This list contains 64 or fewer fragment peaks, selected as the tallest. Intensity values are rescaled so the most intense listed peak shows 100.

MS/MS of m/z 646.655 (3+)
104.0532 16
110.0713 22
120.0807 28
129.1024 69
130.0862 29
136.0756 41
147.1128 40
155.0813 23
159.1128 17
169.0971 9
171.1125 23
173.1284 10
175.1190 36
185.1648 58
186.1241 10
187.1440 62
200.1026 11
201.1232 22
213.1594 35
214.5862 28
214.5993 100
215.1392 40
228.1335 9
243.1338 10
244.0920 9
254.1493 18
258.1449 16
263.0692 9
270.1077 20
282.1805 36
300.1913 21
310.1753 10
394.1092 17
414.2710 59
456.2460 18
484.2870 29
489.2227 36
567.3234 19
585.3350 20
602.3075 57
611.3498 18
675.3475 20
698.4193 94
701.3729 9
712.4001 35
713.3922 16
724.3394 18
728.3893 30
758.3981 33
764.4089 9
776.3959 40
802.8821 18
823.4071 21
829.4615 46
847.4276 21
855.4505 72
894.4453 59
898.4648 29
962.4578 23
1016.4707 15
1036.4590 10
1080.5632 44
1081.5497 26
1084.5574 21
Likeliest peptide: KGQAVTLMM[Oxidation]DATNM[Oxidation]PAVK - 98%
Modified residues: oxidation on M9 and oxidation on M14
Formula: C80H140N22O27S3
Calculated mass: 1936.9420 Da
Protein match: Squalene synthase (FDFT1, P37268)
Protein positions: 318-335
Organism: Homo sapiens
Measured neutral mass: 1936.943 Da
Order not shown by the fragments: K1-G2, Q3-V5, N13-M14, A16-V17
Annotated peaks:
104.0532 16 M immonium
110.0713 22 unassigned
120.0807 28 unassigned
129.1024 69 y1-H2O+
130.0862 29 y1-NH3+
136.0756 41 unassigned
147.1128 40 y1+
155.0813 23 unassigned
159.1128 17 y3++
169.0971 9 b2-NH3+
171.1125 23 unassigned
173.1284 10 unassigned
175.1190 36 unassigned
185.1648 58 unassigned
186.1241 10 b2+
187.1440 62 unassigned
200.1026 11 unassigned
201.1232 22 unassigned
213.1594 35 unassigned
214.5862 28 unassigned
214.5993 100 unassigned
215.1392 40 unassigned
228.1335 9 unassigned
243.1338 10 unassigned
244.0920 9 unassigned
254.1493 18 unassigned
258.1449 16 unassigned
263.0692 9 unassigned
270.1077 20 unassigned
282.1805 36 unassigned
300.1913 21 y3-NH3+
310.1753 10 unassigned
394.1092 17 int. MM[Oxidation]D
414.2710 59 y4+
456.2460 18 unassigned
484.2870 29 b5+
489.2227 36 unassigned
567.3234 19 b6-H2O+
585.3350 20 b6+
602.3075 57 unassigned
611.3498 18 y6-CH4SO+
675.3475 20 y6+
698.4193 94 b7+
701.3729 9 unassigned
712.4001 35 y7-CH4SO+
713.3922 16 unassigned
724.3394 18 unassigned
728.3893 30 unassigned
758.3981 33 unassigned
764.4089 9 unassigned
776.3959 40 y7+
802.8821 18 unassigned
823.4071 21 unassigned
829.4615 46 b8+
847.4276 21 y8+
855.4505 72 unassigned
894.4453 59 unassigned
898.4648 29 y9-CH4SO+
962.4578 23 y9+
1016.4707 15 unassigned
1036.4590 10 unassigned
1080.5632 44 unassigned
1081.5497 26 unassigned
1084.5574 21 unassigned

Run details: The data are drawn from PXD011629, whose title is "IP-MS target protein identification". Sample conditions: material: SDS-PAGE gel band of immunoprecipitate; treatment: immunoprecipitation with monoclonal antibody; extract: antibody pull-down, in-gel digest. Proteins were proteolysed with trypsin. MS/MS fragmentation: HCD.